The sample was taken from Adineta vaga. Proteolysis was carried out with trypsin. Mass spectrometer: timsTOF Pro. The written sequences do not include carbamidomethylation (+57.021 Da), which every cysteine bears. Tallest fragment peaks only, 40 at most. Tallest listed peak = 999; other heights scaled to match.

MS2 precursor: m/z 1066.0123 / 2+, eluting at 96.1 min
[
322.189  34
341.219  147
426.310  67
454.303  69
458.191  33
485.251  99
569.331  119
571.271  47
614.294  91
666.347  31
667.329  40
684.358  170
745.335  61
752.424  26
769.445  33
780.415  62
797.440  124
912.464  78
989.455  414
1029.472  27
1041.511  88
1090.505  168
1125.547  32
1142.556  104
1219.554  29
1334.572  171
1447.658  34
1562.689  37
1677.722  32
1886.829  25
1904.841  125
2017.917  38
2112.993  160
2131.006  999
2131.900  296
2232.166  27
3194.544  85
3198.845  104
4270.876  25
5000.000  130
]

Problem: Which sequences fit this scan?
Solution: ILNIDDIDETPFMEYFR
Estimated probability: 0.99
Other possibilities: -

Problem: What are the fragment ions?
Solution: 2131.006 = p, 989.455 = y7, 1334.572 = y10, 684.358 = b6, 1090.505 = y8, 341.219 = b3, 1904.841 = y15, 797.440 = b7, 569.331 = b5, 1142.556 = b10, 485.251 = y3, 614.294 = y4, 1041.511 = b9, 912.464 = b8, 454.303 = b4, 426.310 = a4, 780.415 = b7-NH3, 745.335 = y5, 667.329 = b6-NH3, 2017.917 = y16, 1562.689 = y12, 1447.658 = y11, 322.189 = y2, 458.191 = int. NIDD, 769.445 = a7, 1677.722 = y13, 666.347 = b6-H2O, 1219.554 = y9, 1886.829 = y15-H2O

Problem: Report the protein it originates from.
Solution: Uncharacterized protein (EDS130_LOCUS11714, A0A814CEA4, Adineta ricciae), residues 875 to 891; number of other genes with the same peptide: 8.

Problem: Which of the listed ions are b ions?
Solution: b3, b4, b5, b6, b7, b8, b9 and b10.

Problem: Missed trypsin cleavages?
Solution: No, none.